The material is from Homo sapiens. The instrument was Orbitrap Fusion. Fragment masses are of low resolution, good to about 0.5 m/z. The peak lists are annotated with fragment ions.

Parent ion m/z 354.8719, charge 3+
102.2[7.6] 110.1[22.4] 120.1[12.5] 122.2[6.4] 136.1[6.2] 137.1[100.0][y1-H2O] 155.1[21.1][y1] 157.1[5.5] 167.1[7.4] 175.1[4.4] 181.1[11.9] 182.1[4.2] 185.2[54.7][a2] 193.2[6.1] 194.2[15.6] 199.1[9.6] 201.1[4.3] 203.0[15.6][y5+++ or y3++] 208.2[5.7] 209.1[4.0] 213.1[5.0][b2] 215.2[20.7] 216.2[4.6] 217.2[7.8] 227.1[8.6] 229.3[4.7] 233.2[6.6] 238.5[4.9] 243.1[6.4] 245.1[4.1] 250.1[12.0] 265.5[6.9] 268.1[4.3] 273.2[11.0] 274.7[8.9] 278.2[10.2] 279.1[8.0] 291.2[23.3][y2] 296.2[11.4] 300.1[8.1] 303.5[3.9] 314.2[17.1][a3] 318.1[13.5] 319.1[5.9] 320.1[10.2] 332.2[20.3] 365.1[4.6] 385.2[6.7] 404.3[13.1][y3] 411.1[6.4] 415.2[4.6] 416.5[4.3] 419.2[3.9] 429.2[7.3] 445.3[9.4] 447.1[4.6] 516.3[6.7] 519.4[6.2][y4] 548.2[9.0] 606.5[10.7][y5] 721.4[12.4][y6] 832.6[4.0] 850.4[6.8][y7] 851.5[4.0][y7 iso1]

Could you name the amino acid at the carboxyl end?
K, lysine.

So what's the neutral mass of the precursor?
Neutral mass = 3 × (m/z − 1.00728) = 1061.594 Da.

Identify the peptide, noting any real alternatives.
VLEDSDLK[+8.0142]K[+8.0142] (confidence 99%)

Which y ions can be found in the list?
y1, y2, y3, y4, y5, y6 and y7.

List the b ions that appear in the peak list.
b2.